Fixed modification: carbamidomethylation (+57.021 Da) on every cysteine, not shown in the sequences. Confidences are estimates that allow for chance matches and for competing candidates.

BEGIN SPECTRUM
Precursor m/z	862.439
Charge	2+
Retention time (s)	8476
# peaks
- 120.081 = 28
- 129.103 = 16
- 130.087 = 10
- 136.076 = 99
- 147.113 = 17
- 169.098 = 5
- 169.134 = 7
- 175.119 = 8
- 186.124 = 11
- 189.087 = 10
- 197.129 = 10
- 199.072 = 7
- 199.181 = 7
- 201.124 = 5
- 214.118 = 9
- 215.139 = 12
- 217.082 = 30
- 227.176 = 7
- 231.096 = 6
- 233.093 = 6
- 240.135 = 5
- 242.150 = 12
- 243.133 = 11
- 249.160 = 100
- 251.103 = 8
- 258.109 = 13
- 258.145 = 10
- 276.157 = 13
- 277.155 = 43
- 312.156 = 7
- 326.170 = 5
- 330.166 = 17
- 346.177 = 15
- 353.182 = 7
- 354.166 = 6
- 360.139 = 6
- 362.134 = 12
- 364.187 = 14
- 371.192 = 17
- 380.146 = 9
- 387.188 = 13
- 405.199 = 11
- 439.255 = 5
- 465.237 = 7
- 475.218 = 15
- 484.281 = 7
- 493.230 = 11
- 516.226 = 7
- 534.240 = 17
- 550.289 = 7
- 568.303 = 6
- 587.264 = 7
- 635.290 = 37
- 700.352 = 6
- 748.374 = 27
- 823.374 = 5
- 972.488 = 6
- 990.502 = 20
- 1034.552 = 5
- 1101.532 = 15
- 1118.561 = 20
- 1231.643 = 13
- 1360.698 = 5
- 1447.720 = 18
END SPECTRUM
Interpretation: LYSEIQELLTEEEK, 0.99
Modified residues: none
Calculated mass: 1722.8564 Da
Explained intensity: 84%
Cleavages seen: 11 of 13
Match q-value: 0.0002
Species: Caenorhabditis elegans
Precursor neutral mass: 1722.863 Da
Order not fixed by the main ion series: L1-Y2, E7-L8
Peak assignments: 129.103 is y1-H2O; 130.087 is y1-NH3; 136.076 is imm Y; 147.113 is y1; 189.087 is internal-SE-CO; 197.129 is internal-LT-H2O; 199.072 is internal-SE-H2O; 199.181 is internal-LL-CO; 215.139 is internal-LT; 217.082 is internal-SE; 227.176 is internal-LL; 233.093 is internal-YS-H2O; 242.150 is internal-IQ; 243.133 is internal-EI; 249.160 is a2; 251.103 is internal-YS; 258.109 is internal-QE; 258.145 is y2-H2O; 276.157 is y2; 277.155 is b2; 312.156 is internal-SEI-H2O; 330.166 is internal-SEI; 346.177 is b3-H2O; 353.182 is internal-EIQ-H2O; 360.139 is internal-TEE; 362.134 is internal-YSE-H2O; 364.187 is b3; 371.192 is internal-EIQ; 380.146 is internal-YSE; 387.188 is y3-H2O; 405.199 is y3; 465.237 is a4; 475.218 is b4-H2O; 493.230 is b4; 516.226 is y4-H2O; 534.240 is y4; 635.290 is y5; 748.374 is y6; 972.488 is y8-H2O; 990.502 is y8; 1101.532 is y9-NH3; 1118.561 is y9; 1231.643 is y10; 1360.698 is y11; 1447.720 is y12

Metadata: Organisms in this study: Caenorhabditis elegans and Homo sapiens. Proteins were digested with trypsin. How were the spectra acquired? On Q Exactive HF, using HCD.